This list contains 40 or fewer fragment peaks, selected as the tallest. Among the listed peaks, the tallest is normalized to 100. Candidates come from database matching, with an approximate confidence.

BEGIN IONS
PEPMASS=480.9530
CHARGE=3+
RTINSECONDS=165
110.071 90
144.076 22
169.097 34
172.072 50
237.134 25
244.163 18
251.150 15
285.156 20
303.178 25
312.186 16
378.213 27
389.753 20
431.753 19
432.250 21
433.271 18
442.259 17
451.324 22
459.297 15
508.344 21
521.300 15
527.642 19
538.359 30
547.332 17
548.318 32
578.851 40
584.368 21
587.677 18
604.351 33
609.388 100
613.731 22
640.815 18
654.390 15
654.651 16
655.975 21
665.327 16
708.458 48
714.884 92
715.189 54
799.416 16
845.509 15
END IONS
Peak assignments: {"110.071": "imm. H", "144.076": "a2", "172.072": "b2", "285.156": "b3", "451.324": "y1", "538.359": "y2", "578.851": "y8(2+)", "609.388": "y3", "708.458": "y4", "845.509": "y5"}
Peptide candidates:
1. NGITPLHVASK[+304.2071] - confident
Monoisotopic mass: 1439.8421 Da | Mass error: -3.4 ppm | Share of listed intensity explained: 38% | Taxon: Homo sapiens | Order taken from the database: N1-G2, T4-L6

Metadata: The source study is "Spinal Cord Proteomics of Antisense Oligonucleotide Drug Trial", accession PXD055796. The sample derives from Homo sapiens. Recorded for this sample: run type: fraction series; material: spinal cord tissue; extract: high-pH reversed-phase peptide fraction; fraction: 86. Enzyme used for proteolysis: trypsin. Precursors were fragmented using HCD; instrument: Orbitrap Astral.